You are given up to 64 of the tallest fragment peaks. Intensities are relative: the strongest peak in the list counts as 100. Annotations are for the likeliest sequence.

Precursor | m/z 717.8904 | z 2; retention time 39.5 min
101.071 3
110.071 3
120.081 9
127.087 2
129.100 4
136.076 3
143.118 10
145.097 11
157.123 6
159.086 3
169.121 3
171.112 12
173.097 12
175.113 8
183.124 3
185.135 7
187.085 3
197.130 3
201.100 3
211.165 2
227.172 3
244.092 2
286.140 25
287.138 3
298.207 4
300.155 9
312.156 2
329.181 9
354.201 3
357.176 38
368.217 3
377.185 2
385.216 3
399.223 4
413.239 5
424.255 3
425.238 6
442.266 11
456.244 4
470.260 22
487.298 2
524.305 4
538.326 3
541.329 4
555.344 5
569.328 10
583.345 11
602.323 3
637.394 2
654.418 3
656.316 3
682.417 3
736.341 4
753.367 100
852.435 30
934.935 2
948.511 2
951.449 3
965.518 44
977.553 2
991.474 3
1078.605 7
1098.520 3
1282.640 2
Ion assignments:
ion	m/z
y6	656.316
y7	753.367
y7++	377.185
y8	852.435
y9	965.518
y10	1078.605
b2	171.112
b3	286.140
b4	357.176
b5	470.260
b6	583.345
b7	682.417
y7-NH3	736.341
a2	143.118
a4	329.181
a5	442.266
a7	654.418
internal VP	197.130
internal LDA	300.155
internal LDAI	413.239
imm. F	120.081
imm. Y	136.076
Proposed peptide: GLDAILVPGGFGYR (prob. 0.99)
Chemical formula: C67H103N17O18; Backbone bonds with an ion: 7 of 13; Source protein: CTP synthase (pyrG, P0A7E7); Protein positions: 343-356

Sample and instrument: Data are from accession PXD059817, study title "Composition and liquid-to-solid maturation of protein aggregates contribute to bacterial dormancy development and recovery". Sample organism: Escherichia coli. Experimental condition: material: cells; extract: insoluble protein aggregates (detergent-washed pellet). Cleavage enzyme: trypsin. Mass spectrometer: Q Exactive HF.